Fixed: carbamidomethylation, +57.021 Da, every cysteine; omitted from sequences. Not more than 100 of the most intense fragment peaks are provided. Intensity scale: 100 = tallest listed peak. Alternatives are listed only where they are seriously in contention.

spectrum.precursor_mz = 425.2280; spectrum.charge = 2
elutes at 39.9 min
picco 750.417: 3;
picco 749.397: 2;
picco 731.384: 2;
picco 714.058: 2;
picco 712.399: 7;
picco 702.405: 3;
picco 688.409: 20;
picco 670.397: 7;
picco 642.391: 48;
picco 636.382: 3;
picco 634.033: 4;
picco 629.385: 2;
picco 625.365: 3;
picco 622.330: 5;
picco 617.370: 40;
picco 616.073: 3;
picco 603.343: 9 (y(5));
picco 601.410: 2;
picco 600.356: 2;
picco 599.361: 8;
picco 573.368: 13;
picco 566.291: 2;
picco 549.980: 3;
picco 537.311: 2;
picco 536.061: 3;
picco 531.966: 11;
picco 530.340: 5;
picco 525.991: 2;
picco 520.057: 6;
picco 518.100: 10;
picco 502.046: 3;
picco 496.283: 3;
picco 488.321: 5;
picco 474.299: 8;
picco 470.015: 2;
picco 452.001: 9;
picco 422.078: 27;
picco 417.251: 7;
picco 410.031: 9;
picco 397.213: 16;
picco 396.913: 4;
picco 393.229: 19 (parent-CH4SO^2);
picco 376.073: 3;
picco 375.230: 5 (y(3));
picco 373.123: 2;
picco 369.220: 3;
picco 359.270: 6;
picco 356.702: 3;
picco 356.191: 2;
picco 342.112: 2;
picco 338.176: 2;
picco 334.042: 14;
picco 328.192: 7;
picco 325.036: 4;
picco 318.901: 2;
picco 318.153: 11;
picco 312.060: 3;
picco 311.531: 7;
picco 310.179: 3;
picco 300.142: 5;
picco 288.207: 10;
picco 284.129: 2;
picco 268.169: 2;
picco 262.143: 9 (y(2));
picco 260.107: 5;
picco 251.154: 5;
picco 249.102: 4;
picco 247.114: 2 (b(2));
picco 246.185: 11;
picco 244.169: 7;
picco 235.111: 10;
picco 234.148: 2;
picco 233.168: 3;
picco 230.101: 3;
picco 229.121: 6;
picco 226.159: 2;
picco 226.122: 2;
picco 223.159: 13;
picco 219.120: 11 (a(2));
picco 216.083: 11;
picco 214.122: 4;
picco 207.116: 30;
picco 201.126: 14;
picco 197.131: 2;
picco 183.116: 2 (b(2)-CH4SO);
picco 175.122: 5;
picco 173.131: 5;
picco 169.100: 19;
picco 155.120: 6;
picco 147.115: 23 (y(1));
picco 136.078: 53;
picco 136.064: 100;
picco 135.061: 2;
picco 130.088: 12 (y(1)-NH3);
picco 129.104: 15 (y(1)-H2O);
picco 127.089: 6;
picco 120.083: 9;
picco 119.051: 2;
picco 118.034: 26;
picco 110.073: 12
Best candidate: M[Oxidation]VDLLDK (probable)
Mods: oxidation on M1
Elemental formula: C36H64N8O13S
Precursor error: +11.9 ppm
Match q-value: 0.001

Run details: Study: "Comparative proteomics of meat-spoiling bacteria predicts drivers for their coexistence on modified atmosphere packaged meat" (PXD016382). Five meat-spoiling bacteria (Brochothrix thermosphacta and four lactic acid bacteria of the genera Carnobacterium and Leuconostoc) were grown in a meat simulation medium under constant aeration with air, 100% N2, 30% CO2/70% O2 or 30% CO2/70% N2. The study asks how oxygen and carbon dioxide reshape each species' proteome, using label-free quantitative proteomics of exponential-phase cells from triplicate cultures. Sample details: material: bacterial cells; medium: meat simulation medium; time: exponential growth phase. The sample was digested using trypsin. Measured on Q Exactive HF-X (HCD).